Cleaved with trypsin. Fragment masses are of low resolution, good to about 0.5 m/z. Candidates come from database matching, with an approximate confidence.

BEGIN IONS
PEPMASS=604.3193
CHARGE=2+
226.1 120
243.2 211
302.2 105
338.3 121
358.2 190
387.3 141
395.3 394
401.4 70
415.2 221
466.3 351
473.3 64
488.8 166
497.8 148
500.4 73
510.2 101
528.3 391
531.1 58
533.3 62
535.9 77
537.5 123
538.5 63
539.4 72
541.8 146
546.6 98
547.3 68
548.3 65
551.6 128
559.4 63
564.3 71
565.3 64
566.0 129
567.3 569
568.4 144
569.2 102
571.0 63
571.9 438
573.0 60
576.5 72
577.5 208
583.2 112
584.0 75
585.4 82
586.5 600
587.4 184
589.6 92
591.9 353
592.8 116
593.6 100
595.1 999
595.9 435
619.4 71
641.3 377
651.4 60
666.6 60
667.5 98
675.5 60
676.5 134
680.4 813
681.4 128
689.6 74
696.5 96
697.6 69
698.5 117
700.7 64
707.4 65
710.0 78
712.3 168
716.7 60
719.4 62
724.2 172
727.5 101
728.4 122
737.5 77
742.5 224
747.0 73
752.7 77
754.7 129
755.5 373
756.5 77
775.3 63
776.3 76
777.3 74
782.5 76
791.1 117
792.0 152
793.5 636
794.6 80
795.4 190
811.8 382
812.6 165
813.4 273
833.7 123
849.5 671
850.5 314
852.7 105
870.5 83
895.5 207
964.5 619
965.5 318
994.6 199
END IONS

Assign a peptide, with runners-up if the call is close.
ADDIILTAGYR, firm

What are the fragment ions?
302.2 is b3 | 338.3 is y2 | 387.3 is a4 | 395.3 is y3 | 415.2 is b4 | 466.3 is y4 | 510.2 is b5-H2O | 528.3 is b5 | 567.3 is y5 | 568.4 is y5 iso1 | 595.1 is precursor-H2O^2+ | 641.3 is b6 | 680.4 is y6 | 681.4 is y6 iso1 | 742.5 is b7 | 793.5 is y7 | 794.6 is y7 iso1 | 795.4 is b8-H2O | 813.4 is b8 | 870.5 is b9

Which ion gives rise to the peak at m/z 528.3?
At m/z 528.3: b5, corresponding to the first 5 residues (ADDII), charge 1+.